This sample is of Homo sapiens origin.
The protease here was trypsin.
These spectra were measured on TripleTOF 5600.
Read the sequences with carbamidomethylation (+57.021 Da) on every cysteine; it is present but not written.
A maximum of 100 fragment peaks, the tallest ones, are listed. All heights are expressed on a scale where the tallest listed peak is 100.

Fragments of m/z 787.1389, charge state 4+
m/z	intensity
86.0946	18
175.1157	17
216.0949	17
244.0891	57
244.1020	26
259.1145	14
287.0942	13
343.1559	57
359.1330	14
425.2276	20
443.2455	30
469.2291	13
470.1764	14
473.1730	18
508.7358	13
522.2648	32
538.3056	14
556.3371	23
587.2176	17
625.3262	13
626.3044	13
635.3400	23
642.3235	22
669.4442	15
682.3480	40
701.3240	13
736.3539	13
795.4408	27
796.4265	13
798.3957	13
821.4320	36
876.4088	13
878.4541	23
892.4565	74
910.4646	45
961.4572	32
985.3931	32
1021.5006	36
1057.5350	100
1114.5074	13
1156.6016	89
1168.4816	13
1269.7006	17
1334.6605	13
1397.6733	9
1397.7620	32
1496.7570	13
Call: LLTDIISDGVPCSQNPTEAIEAWINFNK
P(correct): 90%
PTMs: only the fixed ones | Elemental formula: C139H217N35O46S | Matched intensity: 31% | Bond coverage: 8 of 27 | Protein match: Kelch repeat and BTB domain-containing protein 4 (KBTBD4, Q9NVX7) | Protein positions: 206-233 | Observed mass: 3144.526 Da | Residues whose order the peaks leave open: L1-D4, I6-T17, E18-I20, N25-K28
Fragment annotation: y7 (892.46), b9-H2O (910.46), y6 (821.43), y8 (1021.50), y4 (522.26), b4 (443.25), y5 (635.34), b5 (556.34), b4-H2O (425.23), Imm-L/I (86.09), internal PCSQ (473.17), internal PCSQN (587.22), y11 (1334.66)